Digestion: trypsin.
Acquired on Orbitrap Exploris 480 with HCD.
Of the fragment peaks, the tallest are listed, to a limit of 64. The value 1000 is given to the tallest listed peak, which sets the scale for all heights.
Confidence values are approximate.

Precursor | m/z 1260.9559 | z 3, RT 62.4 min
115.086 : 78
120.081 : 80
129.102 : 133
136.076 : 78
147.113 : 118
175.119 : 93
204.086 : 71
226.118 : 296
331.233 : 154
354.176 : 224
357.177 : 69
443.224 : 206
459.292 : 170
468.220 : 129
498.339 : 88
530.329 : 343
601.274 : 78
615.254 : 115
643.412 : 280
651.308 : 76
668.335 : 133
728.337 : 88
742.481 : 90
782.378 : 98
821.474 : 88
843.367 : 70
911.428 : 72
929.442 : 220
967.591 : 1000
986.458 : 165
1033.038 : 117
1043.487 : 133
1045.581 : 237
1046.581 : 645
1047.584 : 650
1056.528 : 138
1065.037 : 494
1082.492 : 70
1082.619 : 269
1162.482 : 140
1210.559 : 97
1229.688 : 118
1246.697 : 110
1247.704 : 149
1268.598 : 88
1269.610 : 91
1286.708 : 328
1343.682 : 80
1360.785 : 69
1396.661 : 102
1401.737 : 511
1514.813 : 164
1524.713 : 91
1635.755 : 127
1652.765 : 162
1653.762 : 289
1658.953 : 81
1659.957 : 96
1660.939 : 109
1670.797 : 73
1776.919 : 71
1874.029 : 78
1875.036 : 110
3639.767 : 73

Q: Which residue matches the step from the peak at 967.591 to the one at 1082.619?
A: The distance between the peaks is 115.028, which fits the residue mass of aspartate (D), 115.027.

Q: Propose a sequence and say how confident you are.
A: LAGSNPQGGFGGPQQQQPQQNM[Oxidation]LN[Deamidated]GFDPQVLAQALK
Estimated confidence: fairly high, 90%
Next best: LAGSNPQGGFGGPQQQQP[Oxidation]QQNMLN[Deamidated]GFDPQVLAQALK (very low, 5%)
The fragments leave the site open.

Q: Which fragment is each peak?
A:
120.081: imm(F)
129.102: y1-H2O+
147.113: y1+
226.118: internal-PQ
331.233: y3+
354.176: internal-PQQ
443.224: b5+
459.292: y4+
468.220: internal-PQQN
530.329: y5+
615.254: internal-PQQNM[Oxidation]
643.412: y6+
651.308: b7-NH3+
668.335: b7+
728.337: internal-PQQNM[Oxidation]L
742.481: y7+
782.378: b9+
911.428: b10-H2O+
929.442: b10+
967.591: y9+
986.458: b11+
1033.038: y19-CH4SO++
1043.487: b12+
1056.528: y19-NH3++
1065.037: y19++
1082.619: y10+
1229.688: y11+
1268.598: b14+
1269.610: b14+ 13C
1286.708: y12+
1396.661: b15+
1401.737: y13+
1514.813: y14+
1524.713: b16+
1635.755: b17-NH3+
1652.765: b17+
1653.762: b17+ 13C

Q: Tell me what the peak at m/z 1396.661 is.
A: At m/z 1396.661 the ion is b15+, which denotes the first 15 residues (LAGSNPQGGFGGPQQ), charge 1+.

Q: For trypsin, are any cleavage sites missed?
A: None were missed.